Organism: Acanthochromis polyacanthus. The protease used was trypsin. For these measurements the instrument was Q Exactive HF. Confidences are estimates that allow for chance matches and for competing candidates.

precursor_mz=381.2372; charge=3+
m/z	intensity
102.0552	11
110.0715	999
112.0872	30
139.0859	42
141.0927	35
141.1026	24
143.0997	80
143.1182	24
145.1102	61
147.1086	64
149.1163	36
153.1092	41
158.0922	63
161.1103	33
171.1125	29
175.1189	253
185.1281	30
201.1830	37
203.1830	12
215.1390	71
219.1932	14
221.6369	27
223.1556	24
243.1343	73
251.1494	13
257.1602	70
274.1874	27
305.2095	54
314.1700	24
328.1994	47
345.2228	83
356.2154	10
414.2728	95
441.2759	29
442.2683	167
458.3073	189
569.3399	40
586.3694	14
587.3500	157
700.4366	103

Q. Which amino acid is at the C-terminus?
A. Arginine (R).

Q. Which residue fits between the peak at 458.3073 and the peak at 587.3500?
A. The spacing comes out at 129.0427. That corresponds to glutamine (Q) with deamidation, residue mass 129.0426.

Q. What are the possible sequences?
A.
1. [iTRAQ8plex]-HLQ[Deamidated]LAVR 99%

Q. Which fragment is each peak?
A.
- 175.1189: y1
- 274.1874: y2
- 345.2228: y3
- 458.3073: y4
- 587.3500: y5
- 700.4366: y6
- 442.2683: b1
- 221.6369: b1²⁺
- 158.0922: y1-NH3
- 257.1602: y2-NH3
- 328.1994: y3-NH3
- 441.2759: y4-NH3
- 414.2728: a1
- 143.1182: internal-AV-CO
- 171.1125: internal-AV
- 185.1281: internal-LA
- 215.1390: internal-LQ[Deamidated]-CO
- 243.1343: internal-LQ[Deamidated]
- 314.1700: internal-Q[Deamidated]LA
- 356.2154: internal-LQ[Deamidated]L
- 110.0715: Imm-H
- 112.0872: Imm-R-NH3
- 305.2095: cleaved tag

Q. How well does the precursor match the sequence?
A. The calculated m/z equals 381.2380; accordingly, the error equals -2.1 ppm.

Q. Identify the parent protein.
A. Histone H2A (A0A3Q1GW79), residues 188 to 194 (other genes whose proteins hold it: 5).

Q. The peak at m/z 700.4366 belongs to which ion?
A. The peak at m/z 700.4366 is the ion y6, which here means the last 6 residues (LQLAVR), charge 1+.

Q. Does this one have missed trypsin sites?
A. Zero missed sites.